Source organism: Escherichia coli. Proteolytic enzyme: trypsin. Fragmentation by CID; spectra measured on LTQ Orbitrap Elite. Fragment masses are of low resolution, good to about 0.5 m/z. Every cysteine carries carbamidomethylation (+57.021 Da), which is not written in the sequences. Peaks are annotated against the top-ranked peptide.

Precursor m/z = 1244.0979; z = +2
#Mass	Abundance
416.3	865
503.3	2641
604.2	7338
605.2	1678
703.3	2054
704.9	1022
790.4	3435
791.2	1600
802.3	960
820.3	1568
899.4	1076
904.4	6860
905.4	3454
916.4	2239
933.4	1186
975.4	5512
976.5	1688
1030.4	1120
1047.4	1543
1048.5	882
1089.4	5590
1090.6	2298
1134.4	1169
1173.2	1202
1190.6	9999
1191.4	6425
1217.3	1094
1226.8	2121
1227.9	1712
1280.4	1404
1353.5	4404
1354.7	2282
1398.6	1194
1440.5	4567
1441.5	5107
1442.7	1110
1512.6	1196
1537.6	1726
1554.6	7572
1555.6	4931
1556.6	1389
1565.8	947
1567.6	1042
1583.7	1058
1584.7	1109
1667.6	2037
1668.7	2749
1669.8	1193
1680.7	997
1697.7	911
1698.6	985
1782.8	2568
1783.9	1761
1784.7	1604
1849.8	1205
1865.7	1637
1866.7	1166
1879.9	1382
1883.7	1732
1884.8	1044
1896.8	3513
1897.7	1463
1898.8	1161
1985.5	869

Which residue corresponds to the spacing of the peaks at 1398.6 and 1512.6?
Difference 114.0, in line with asparagine (N) (residue mass 114.0).

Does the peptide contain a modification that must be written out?
No, there is none to report.

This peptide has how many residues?
Length: 23 residues.

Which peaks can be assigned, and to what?
y4 = 416.3, y5 = 503.3, y6 = 604.2, y6 13C = 605.2, y7 = 703.3, y8 = 790.4, b7-H2O = 802.3, b7 = 820.3, y9 = 904.4, y9 13C = 905.4, b8-NH3 = 916.4, b8 = 933.4, y10 = 975.4, y10 13C = 976.5, b9-NH3 = 1030.4, b9 = 1047.4, b9 13C = 1048.5, y11 = 1089.4, y11 13C = 1090.6, b10 = 1134.4, y12 = 1190.6, b11-NH3 = 1280.4, y13 = 1353.5, b12 = 1398.6, y14 = 1440.5, y14 13C = 1441.5, b13 = 1512.6, y15-NH3 = 1537.6, y15 = 1554.6, y15 13C = 1555.6, b14 = 1583.7, b14 13C = 1584.7, y16 = 1667.6, b15-NH3 = 1680.7, b15 = 1697.7, b15 13C = 1698.6, y17 = 1782.8, y17 13C = 1783.9, b17-H2O = 1865.7, b17 = 1883.7, b17 13C = 1884.8, y18 = 1896.8, y18 13C = 1897.7

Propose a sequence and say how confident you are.
YNEALNDLNSYTNANSVTSLGAR
Posterior probability: 0.99

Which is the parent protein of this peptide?
O-antigen ligase (waaL, P27243), residues 266 to 288.

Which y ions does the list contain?
y4, y5, y6, y7, y8, y9, y10, y11, y12, y13, y14, y15, y16, y17 and y18.

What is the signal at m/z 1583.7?
The m/z 1583.7 peak is b14, meaning the first 14 residues (YNEALNDLNSYTNA), charge 1+.